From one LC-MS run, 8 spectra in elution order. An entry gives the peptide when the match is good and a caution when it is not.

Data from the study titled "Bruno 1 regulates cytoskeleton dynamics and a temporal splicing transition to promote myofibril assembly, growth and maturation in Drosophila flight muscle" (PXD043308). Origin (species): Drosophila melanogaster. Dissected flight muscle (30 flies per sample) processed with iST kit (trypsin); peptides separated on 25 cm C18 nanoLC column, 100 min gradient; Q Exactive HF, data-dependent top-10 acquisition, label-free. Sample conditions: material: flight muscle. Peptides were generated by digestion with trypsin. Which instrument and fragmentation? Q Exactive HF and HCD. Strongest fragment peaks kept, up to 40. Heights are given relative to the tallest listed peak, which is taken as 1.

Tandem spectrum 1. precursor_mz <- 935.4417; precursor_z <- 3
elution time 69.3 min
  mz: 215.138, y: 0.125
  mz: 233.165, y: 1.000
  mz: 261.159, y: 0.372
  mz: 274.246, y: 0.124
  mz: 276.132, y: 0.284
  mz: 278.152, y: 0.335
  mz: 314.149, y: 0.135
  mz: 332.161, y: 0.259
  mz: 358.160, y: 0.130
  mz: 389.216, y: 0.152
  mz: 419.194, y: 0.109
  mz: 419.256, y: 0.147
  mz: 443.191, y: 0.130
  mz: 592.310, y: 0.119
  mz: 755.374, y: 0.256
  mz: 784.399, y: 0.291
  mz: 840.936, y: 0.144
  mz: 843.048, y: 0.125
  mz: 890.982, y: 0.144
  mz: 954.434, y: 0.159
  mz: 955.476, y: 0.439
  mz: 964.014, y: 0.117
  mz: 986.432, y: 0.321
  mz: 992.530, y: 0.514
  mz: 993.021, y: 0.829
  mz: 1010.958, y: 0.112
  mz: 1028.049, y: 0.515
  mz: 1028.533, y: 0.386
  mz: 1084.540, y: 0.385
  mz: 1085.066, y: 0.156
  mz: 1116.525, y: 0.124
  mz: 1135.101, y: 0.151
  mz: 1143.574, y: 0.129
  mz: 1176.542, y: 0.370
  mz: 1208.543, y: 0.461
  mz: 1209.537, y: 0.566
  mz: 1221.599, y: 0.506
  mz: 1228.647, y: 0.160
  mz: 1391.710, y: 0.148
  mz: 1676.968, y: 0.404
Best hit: LFQPSFLGM(+15.99)ESC(+57.02)GIHETVYNSIMK
Conf.: very likely, 90%
Formula: C124H190N30O38S3; Bonds covered: 11 of 23; Residues the ladder does not order: L1-F2, P4-S5, F6-L7, G8-C12, G13-I14, T17-V18, N20-I22, M23-K24
Annotated peaks:
| m/z | ion |
|---|---|
| 233.17 | a2 |
| 1221.60 | y10 |
| 1208.54 | y21++ |
| 955.48 | y8 |
| 1084.54 | y9 |
| 261.16 | b2 |
| 1176.54 | y21-CH4SO++ |
| 278.15 | y2 |
| 986.43 | y17++ |
| 276.13 | FQ internal |
| 332.16 | PSF internal |
| 755.37 | y6 |
| 954.43 | y17-CH4SO++ |
| 389.22 | b3 |
| 1391.71 | y12 |
| 314.15 | PSF-H2O internal |
| 1116.53 | y19++ |
| 592.31 | y5 |

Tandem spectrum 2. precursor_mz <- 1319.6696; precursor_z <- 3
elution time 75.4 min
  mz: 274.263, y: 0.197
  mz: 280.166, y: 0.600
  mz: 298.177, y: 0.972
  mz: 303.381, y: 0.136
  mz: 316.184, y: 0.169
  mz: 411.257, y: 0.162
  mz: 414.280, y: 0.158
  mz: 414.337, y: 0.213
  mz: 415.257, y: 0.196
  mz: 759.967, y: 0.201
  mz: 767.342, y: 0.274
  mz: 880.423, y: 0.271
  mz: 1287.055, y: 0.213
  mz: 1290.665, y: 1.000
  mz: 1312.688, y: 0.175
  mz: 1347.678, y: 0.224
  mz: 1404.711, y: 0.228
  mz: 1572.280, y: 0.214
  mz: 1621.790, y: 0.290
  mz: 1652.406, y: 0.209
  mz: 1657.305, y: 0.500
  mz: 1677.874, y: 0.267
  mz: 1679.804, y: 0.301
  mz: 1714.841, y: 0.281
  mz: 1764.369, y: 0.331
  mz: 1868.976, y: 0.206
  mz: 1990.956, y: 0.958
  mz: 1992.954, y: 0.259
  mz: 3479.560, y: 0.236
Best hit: ITTIVADTGDFEAINIYKPTDATTNPSLILSASSMER as its M+1 isotope
Conf.: very likely, 90%
Formula: C172H279N43O61S; Bonds covered: 10 of 36; Source protein: Probable transaldolase (Taldo, Q9W1G0); Residues: 21-57; Organism: Drosophila melanogaster; Residues the ladder does not order: I1-T3, A6-D7, T8-K18, P19-D21, A22-T24, P26-I29, S31-R37
Annotated peaks:
| m/z | ion |
|---|---|
| 1290.67 | y12 |
| 298.18 | b3-H2O |
| 1990.96 | y19 |
| 1764.37 | y33++ |
| 1621.79 | y30++ |
| 1714.84 | y32++ |
| 767.34 | y7 |
| 880.42 | y8 |
| 1677.87 | y16 |
| 1404.71 | y13 |
| 415.26 | TTIV internal |
| 316.18 | b3 |
| 411.26 | b4-H2O |

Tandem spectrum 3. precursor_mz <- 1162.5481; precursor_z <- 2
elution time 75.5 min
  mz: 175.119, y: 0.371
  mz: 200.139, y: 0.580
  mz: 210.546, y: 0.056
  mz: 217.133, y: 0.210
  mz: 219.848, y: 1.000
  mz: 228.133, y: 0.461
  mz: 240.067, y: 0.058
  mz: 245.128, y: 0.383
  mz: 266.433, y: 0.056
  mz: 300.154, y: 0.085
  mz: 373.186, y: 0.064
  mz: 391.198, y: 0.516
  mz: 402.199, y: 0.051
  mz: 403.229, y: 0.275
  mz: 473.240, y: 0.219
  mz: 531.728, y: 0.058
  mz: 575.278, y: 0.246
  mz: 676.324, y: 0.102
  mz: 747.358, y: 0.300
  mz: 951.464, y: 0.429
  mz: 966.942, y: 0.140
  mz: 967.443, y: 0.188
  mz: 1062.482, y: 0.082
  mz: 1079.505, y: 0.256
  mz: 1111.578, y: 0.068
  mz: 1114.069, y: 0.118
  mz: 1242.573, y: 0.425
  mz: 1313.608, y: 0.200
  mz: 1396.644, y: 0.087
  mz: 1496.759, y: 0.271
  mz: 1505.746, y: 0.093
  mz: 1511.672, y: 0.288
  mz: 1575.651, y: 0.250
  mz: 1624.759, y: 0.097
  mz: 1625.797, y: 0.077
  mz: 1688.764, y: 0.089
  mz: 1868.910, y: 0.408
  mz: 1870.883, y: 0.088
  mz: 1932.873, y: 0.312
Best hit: NLYPFIDM(+15.99)AYQGFATGDIDR as its M+1 isotope
Conf.: near certain, 99%
Formula: C105H151N25O33S; Bonds covered: 13 of 19; Residues the ladder does not order: N1-L2, P4-F5, D7-M8, G12-F13, G16-D17, I18-D19
Annotated peaks:
| m/z | ion |
|---|---|
| 200.14 | a2 |
| 391.20 | b3 |
| 228.13 | b2 |
| 951.46 | y9 |
| 1242.57 | y11 |
| 245.13 | PF internal |
| 175.12 | y1 |
| 1932.87 | y17 |
| 747.36 | y7 |
| 1511.67 | y14-CH4SO |
| 403.23 | y3 |
| 1079.51 | y10 |
| 1575.65 | y14 |
| 575.28 | y5 |
| 473.24 | PFID internal |
| 217.13 | PF-CO internal |
| 1313.61 | y12 |
| 967.44 | y17++ isotope |
| 966.94 | y17++ |
| 676.32 | y6 |
| 1624.76 | y15-CH4SO |
| 1688.76 | y15 |
| 1396.64 | y13-CH4SO |
| 1062.48 | y10-NH3 |
| 373.19 | b3-H2O |

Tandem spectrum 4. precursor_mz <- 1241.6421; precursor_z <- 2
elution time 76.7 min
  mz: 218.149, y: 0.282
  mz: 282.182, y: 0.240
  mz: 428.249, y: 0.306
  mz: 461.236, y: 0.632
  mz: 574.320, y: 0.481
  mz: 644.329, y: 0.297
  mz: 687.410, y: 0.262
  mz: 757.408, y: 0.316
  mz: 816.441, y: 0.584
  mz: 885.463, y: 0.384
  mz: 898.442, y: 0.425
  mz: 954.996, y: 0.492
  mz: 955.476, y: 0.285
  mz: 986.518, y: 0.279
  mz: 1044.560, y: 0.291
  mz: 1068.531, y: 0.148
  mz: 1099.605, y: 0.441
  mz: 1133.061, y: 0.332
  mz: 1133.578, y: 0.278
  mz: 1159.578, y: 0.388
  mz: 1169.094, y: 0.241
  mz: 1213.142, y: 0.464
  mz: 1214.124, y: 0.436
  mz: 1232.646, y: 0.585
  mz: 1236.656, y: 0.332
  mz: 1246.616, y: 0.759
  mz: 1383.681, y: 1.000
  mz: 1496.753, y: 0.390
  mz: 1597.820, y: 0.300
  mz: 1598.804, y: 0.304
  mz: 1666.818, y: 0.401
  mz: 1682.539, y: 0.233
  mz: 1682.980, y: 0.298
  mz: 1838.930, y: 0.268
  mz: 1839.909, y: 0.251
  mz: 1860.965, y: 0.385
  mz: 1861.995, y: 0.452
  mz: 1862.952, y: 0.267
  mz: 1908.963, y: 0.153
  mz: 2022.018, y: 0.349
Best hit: K(+57.02)LESELQTLHSDLDELLNEAK
Conf.: toss-up, 60%
Could also be: (+57.02)-KLESELQTLHSDLDELLNEAK (long shot, 10%)
Same sequence; the site is what is uncertain.
Annotated peaks for the first candidate:
| m/z | ion |
|---|---|
| 1383.68 | y12 |
| 1246.62 | y11 |
| 461.24 | y4 |
| 1232.65 | precursor-H2O++ |
| 816.44 | y7 |
| 955.00 | b16++ |
| 574.32 | y5 |
| 1099.61 | b9 |
| 898.44 | b15++ |
| 1666.82 | b14 |
| 1496.75 | y13 |
| 1159.58 | y10 |
| 885.46 | b7 |
| 2022.02 | b17 |
| 1236.66 | b10 |
| 1133.06 | b19++ |
| 757.41 | b6 |
| 428.25 | b3 |
| 1597.82 | y14 |
| 644.33 | b5 |
| 1044.56 | y9 |
| 218.15 | y2 |
| 986.52 | b8 |
| 1838.93 | y16 |
| 687.41 | y6 |
| 282.18 | b2-NH3 |
| 1908.96 | b16 |
| 1068.53 | b18++ |

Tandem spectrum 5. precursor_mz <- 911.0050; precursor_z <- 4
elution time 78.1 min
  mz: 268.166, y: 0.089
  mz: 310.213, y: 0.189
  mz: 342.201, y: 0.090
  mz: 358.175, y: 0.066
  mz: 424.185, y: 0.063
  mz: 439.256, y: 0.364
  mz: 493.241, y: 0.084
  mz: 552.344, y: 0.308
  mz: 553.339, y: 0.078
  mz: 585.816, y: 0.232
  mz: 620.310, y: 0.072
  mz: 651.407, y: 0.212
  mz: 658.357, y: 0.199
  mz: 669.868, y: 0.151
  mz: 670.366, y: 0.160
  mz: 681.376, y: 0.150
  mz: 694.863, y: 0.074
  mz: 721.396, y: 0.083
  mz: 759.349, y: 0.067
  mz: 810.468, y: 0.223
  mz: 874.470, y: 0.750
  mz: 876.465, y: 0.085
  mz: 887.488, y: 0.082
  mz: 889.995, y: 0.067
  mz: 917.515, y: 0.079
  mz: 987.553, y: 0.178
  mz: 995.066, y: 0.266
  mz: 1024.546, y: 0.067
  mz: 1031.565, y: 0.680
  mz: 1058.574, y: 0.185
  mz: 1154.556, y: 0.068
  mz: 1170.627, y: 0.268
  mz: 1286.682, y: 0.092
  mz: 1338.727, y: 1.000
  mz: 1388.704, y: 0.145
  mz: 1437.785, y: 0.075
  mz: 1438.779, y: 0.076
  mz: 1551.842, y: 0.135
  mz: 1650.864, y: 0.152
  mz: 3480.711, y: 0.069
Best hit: ANVLVSHPVNPPYYVPLVEIVPAPWTKPEWVK as its M+2 isotope
Conf.: very likely, 90%
Formula: C177H264N40O43; Bonds covered: 12 of 31; Source protein: L-gulonate 3-dehydrogenase (Had1, Q9VXI1); Residues: 138-169; Organism: Drosophila melanogaster; Residues the ladder does not order: A1-H7, P8-V9, P11-Y13, Y14-V15, V18-I20, P22-A23, P24-W25, T26-K27, P28-K32
Annotated peaks:
| m/z | ion |
|---|---|
| 1338.73 | y11 |
| 874.47 | b16++ |
| 1031.57 | b10 |
| 439.26 | PLVE internal |
| 1170.63 | y9 |
| 995.07 | y17++ |
| 585.82 | y9++ |
| 651.41 | PLVEIV internal |
| 658.36 | y5 |
| 310.21 | VPL internal |
| 670.37 | y11++ isotope |
| 1650.86 | b15 |
| 669.87 | y11++ |
| 1388.70 | b13 |
| 342.20 | LVE internal |
| 268.17 | VPA internal |
| 721.40 | b7 |
| 887.49 | y7 |
| 917.52 | b9 |
| 1438.78 | y12 isotope |
| 1437.79 | y12 |
| 694.86 | b13++ |
| 620.31 | PPYYV internal |
| 890.00 | y15++ |
| 358.18 | PPY internal |
| 424.19 | PYY internal |

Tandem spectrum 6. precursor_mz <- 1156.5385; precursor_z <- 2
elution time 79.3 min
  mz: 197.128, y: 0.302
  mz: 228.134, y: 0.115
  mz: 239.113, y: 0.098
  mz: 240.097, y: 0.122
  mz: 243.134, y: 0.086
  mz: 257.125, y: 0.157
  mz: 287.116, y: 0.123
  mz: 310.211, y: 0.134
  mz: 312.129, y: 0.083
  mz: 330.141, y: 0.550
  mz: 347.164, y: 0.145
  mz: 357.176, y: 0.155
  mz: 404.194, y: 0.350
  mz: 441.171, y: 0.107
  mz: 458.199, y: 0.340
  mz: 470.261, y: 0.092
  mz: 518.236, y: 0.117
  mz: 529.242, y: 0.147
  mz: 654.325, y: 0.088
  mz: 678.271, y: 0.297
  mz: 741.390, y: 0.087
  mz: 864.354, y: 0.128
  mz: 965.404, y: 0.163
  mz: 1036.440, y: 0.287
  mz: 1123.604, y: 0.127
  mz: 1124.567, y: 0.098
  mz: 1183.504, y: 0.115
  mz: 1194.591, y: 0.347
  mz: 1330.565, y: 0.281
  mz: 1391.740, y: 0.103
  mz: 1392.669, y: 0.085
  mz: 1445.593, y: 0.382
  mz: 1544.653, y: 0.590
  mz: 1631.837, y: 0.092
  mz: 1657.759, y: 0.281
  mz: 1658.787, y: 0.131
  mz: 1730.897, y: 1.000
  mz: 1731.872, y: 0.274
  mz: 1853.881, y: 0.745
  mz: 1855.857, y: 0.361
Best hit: NSQQPVIVDFFATWC(+57.02)NPC(+57.02)K as its M+1 isotope
Conf.: near certain, 99%
Formula: C103H151N27O30S2; Bonds covered: 13 of 18; Source protein: GEO01508p1 (Dmel\CG8993, Q9W022); Residues: 49-67; Organism: Drosophila melanogaster; Residues the ladder does not order: N1-Q3, P5-V6, P17-K19
Annotated peaks:
| m/z | ion |
|---|---|
| 1853.88 | y15 |
| 1544.65 | y12 |
| 330.14 | b3 |
| 1445.59 | y11 |
| 404.19 | y3 |
| 458.20 | b4 |
| 197.13 | PV internal |
| 678.27 | y5 |
| 1036.44 | y8 |
| 1657.76 | y13 |
| 1330.57 | y10 |
| 965.40 | y7 |
| 257.13 | QQ internal |
| 310.21 | PVI internal |
| 864.35 | y6 |
| 518.24 | y4 |
| 1183.50 | y9 |
| 441.17 | b4-NH3 |
| 654.33 | b6 |
| 312.13 | b3-H2O |

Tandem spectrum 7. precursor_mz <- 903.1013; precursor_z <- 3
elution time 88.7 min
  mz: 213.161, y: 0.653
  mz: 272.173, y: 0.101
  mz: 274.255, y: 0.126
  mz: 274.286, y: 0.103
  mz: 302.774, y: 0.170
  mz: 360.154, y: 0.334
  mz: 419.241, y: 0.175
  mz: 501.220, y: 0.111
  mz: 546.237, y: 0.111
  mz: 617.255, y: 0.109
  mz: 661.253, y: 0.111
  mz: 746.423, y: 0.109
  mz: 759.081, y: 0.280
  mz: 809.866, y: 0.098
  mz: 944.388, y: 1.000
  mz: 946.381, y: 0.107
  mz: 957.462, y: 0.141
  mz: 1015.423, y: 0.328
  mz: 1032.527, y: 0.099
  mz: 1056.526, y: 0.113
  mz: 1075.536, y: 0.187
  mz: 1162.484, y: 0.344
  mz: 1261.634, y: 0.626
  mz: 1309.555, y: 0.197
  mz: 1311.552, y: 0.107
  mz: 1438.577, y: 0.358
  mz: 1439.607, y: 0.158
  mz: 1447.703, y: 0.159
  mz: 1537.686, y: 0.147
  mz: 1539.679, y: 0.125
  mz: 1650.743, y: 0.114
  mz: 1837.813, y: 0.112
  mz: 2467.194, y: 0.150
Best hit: LVLNSDDIWLVEFFAPWC(+57.02)GHC(+57.02)K as its M+1 isotope
Conf.: very likely, 90%
Formula: C126H180N30O33S2; Bonds covered: 10 of 21; Source protein: Protein disulfide-isomerase A6 homolog (CaBP1, Q9V438); Residues: 169-190; Organism: Drosophila melanogaster; Residues the ladder does not order: L1-V2, L3-W9, P16-W17, G19-K22
Annotated peaks:
| m/z | ion |
|---|---|
| 944.39 | y7 |
| 213.16 | b2 |
| 1438.58 | y11 |
| 1162.48 | y9 |
| 1015.42 | y8 |
| 1309.56 | y10 |
| 1537.69 | y12 |
| 1650.74 | y13 |
| 1056.53 | b9 |
| 501.22 | y4 |
| 661.25 | y5 |

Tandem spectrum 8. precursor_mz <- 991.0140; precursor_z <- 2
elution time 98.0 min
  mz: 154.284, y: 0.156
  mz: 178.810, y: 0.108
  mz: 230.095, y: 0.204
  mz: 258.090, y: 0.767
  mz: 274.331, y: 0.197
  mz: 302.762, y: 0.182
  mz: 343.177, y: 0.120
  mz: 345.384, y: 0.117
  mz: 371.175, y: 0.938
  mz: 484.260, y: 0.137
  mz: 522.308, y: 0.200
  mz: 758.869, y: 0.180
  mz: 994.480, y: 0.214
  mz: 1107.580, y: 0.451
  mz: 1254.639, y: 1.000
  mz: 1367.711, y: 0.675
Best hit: IEPC(+57.02)IIFIDEIDSFLR as its M+1 isotope
Conf.: very likely, 90%
Formula: C91H142N20O27S; Bonds covered: 5 of 15; Source protein: GH08677p (nmd, Q9VL02); Residues: 190-205; Organism: Drosophila melanogaster; Residues the ladder does not order: I1-I5, D9-D12, S13-R16
Annotated peaks:
| m/z | ion |
|---|---|
| 1254.64 | y10 |
| 371.18 | PC(+57.02)I internal |
| 258.09 | PC(+57.02) internal |
| 1367.71 | y11 |
| 1107.58 | y9 |
| 994.48 | y8 |
| 230.10 | PC(+57.02)-CO internal |
| 522.31 | y4 |
| 484.26 | PC(+57.02)II internal |